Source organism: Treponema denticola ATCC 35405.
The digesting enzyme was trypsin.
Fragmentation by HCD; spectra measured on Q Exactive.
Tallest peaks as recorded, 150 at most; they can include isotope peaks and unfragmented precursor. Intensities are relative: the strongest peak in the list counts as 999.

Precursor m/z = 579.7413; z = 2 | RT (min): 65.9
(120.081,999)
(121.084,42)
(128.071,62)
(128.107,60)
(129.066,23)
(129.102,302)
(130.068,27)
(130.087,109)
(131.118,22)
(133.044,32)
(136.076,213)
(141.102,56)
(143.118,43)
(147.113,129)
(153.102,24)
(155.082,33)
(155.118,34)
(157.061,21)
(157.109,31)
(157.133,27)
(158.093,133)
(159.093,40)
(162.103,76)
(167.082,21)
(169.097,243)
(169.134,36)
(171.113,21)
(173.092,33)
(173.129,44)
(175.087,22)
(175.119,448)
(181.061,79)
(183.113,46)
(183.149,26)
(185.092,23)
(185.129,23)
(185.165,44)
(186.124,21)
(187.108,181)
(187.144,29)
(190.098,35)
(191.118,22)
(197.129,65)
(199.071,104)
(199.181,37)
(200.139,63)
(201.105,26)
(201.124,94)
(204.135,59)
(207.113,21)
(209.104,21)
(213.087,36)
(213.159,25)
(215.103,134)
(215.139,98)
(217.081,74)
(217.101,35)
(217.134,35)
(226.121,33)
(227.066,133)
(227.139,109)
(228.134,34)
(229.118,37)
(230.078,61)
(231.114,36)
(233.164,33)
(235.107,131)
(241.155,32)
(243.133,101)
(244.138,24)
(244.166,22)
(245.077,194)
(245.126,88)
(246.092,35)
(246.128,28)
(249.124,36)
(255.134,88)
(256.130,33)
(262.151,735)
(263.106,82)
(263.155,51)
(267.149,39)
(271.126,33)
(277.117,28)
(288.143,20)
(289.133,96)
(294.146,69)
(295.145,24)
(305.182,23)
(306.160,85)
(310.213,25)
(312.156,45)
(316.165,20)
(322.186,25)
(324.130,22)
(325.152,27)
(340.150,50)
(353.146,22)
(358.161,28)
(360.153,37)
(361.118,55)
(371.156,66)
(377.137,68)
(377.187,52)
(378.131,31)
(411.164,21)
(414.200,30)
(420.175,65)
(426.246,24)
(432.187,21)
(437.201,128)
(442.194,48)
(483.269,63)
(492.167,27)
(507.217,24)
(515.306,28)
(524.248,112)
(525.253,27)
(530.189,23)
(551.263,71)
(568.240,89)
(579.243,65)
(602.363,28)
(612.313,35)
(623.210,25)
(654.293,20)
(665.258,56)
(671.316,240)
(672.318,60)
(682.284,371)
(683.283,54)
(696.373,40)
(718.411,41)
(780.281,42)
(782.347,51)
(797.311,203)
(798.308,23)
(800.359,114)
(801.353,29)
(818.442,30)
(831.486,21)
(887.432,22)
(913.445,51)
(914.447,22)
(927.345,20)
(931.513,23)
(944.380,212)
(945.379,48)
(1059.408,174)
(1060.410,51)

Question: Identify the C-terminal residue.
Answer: R, arginine.

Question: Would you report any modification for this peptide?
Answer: None to report.

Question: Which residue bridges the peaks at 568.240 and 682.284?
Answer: The residue matching the gap of 114.044 is asparagine (N), residue mass 114.043.

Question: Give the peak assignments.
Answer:
y1+: 175.119
y2+: 306.160
y3+: 437.201
y4+: 568.240
y5+: 682.284
y6+: 797.311
y7+: 944.380
y8+: 1059.408
b2+: 215.103
y1-H2O+: 157.109
y1-NH3+: 158.093
y2-NH3+: 289.133
y3-NH3+: 420.175
y5-NH3+: 665.258
y6-NH3+: 780.281
y7-NH3+: 927.345
a2+: 187.108
internal-DNM: 361.118
internal-DFD: 378.131
imm F: 120.081
imm F 13C: 121.084
y5+ 13C: 683.283
y6+ 13C: 798.308
y7+ 13C: 945.379
y8+ 13C: 1060.410

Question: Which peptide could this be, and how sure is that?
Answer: VDFDNMMMR (confidence 0.99)

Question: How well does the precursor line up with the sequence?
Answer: Calculated m/z 579.7407 implies an error of +1.1 ppm.

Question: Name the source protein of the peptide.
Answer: Oxidoreductase, NAD-binding (TDE_0408, Q73QN5), residues 249 to 257.

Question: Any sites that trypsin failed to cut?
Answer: The peptide contains none.

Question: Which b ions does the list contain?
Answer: b2.